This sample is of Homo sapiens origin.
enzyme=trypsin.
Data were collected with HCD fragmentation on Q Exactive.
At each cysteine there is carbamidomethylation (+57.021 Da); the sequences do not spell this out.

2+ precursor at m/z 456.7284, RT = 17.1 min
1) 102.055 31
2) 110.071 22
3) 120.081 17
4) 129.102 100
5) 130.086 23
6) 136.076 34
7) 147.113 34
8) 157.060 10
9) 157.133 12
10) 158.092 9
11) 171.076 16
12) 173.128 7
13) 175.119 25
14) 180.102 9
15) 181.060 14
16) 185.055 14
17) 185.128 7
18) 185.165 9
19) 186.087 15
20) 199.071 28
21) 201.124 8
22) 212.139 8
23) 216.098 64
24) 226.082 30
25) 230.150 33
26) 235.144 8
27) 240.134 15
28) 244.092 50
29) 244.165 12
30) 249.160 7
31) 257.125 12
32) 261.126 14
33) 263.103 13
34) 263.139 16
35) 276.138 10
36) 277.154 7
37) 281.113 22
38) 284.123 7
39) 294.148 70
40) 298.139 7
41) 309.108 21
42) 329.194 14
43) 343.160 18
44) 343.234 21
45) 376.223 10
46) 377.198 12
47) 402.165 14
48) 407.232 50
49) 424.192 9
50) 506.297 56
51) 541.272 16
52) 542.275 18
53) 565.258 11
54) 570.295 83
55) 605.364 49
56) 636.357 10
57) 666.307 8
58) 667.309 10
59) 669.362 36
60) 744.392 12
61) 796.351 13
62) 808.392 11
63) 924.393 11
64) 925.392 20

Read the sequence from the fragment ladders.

The precursor at m/z 456.7284, charge 2+, has a neutral mass of 911.442 Da.

Starting from water plus a proton (19.018), the y series reads from the C-terminus:
y1 147.113: +128.095 = K
y2 294.148: +147.035 = M(+15.99)
y3 407.232: +113.084 = L/I
y4 570.295: +163.063 = Y
y5 669.362: +99.067 = V
The whole peptide (MH+) lies 243.09 above the last y ion, matching tentatively D + Q, or E + N, or G + W, order unknown

The b series goes from the N-terminus, and its starting value is a proton (1.007):
b2 244.092: +243.085 = tentatively D + Q, or E + N, or G + W, order unknown
b3 343.160: +99.068 = V

What the steps support is <243.085>VYLM[Oxidation]K; they leave the rest open. Any L could be I.

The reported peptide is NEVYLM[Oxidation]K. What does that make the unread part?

NE accounts for the 243.085 gap (calc. 243.086).
The peptide's calculated mass is 911.442 Da.

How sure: confident, 99%
Peak annotations: 147.113 (y1 +K), 294.148 (y2 +M[Oxidation]), 407.232 (y3 +L), 570.295 (y4 +Y), 669.362 (y5 +V), 244.092 (b2 +NE), 343.160 (b3 +V), 129.102 (y1-H2O), 130.086 (y1-NH3), 230.150 (y2-CH4SO), 276.138 (y2-H2O), 343.234 (y3-CH4SO), 506.297 (y4-CH4SO), 605.364 (y5-CH4SO), 226.082 (b2-H2O), 216.098 (a2), 376.223 (VYL internal), 424.192 (YLM[Oxidation] internal), 102.055 (imm E), 136.076 (imm Y)
Probably mixed in: LAEKEETGMAMR (3+, m/z 455.89): 175.119 (y1), 185.128 (b2), 377.198 (y3), 565.258 (y5), 666.307 (y6), 924.393 (y8)